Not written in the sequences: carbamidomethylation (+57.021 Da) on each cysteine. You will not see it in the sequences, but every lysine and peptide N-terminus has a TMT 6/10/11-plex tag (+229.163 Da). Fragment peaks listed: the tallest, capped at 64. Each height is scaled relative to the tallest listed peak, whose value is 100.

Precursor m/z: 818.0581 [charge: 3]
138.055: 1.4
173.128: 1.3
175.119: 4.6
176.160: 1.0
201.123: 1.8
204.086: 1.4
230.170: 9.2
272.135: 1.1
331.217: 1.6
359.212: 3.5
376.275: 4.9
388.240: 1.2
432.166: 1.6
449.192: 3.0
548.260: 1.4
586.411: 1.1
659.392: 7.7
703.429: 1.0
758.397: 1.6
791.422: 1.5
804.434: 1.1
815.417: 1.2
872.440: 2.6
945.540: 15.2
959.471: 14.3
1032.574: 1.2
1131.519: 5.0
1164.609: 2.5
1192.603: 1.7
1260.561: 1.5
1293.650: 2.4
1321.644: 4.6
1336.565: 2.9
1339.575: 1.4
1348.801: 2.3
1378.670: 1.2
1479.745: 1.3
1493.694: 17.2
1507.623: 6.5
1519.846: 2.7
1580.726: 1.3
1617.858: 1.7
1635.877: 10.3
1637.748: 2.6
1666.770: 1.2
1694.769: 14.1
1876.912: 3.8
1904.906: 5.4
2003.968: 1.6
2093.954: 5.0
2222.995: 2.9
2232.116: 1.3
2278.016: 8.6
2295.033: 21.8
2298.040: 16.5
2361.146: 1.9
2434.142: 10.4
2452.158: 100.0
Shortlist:
  EGGKDSCEGDSGGPLVCNR	very strong
PTMs: only the fixed ones | Formula: C92[13C]8H164N28[15N]2O37S2 | Mass error: +0.0 ppm | Backbone bonds with an ion: 13 of 18 | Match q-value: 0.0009 | Observed mass: 2451.152 Da | Order not shown by the fragments: G2-D5, P14-L15, C17-N18
Annotated peaks: y1 = 175.119, y3 = 449.192, y4 = 548.260, y6 = 758.397, y7 = 815.417, y8 = 872.440, y9 = 959.471, y11 = 1131.519, y12 = 1260.561, y14 = 1507.623, y18 = 2093.954, b1 = 359.212, b5 = 945.540, b6 = 1032.574, b7 = 1192.603, b8 = 1321.644, b9 = 1378.670, b10 = 1493.694, b11 = 1580.726, b12 = 1637.748, b13 = 1694.769, b15 = 1904.906, b16 = 2003.968, y2-NH3 = 272.135, y3-NH3 = 432.166, a1 = 331.217, a2 = 388.240, a7 = 1164.609, a8 = 1293.650, a13 = 1666.770, a15 = 1876.912, p = 2452.158, cleaved tag = 230.170

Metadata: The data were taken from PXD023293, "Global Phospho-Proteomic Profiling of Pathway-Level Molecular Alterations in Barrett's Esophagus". Sampled organism(s): Homo sapiens. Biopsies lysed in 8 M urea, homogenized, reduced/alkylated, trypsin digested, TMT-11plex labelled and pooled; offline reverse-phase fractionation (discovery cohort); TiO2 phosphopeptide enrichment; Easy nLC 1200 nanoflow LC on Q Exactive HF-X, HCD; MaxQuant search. Recorded for this sample: material: esophageal biopsy; multiplexed: Barrett's esophagus, paired adjacent normal and non-Barrett's control biopsies. The proteins had been digested by trypsin. Acquired on Q Exactive HF-X. Fragments with a clear isotope pattern were recalculated as singly charged ions.